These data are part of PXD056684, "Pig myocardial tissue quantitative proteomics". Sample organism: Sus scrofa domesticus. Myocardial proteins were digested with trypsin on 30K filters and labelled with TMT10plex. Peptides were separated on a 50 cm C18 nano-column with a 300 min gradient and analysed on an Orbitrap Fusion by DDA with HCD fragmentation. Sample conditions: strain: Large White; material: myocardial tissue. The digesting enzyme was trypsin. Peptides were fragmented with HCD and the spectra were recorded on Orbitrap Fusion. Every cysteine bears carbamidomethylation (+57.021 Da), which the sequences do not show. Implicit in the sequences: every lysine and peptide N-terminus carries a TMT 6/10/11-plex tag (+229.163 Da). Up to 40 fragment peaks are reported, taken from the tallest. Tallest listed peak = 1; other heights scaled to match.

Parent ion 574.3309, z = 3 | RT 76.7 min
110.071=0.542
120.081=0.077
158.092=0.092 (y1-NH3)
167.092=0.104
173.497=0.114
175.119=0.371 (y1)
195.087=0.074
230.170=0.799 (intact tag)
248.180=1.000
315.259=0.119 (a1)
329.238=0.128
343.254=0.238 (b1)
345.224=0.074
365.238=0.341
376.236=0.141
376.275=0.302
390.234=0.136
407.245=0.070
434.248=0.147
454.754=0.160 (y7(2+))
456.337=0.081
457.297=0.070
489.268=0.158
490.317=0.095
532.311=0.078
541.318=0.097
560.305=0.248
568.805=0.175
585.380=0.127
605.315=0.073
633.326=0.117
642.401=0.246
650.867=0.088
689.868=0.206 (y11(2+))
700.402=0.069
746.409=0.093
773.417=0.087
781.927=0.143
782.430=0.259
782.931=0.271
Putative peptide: IEVLEEELRLAR plus a sodium ion in place of a proton (+21.982 Da), site not determined
How sure: speculative, 35%
Next best: IELVEEELRLAR with a sodium ion in place of a proton (+21.982 Da); the site is not settled [speculative, 5%]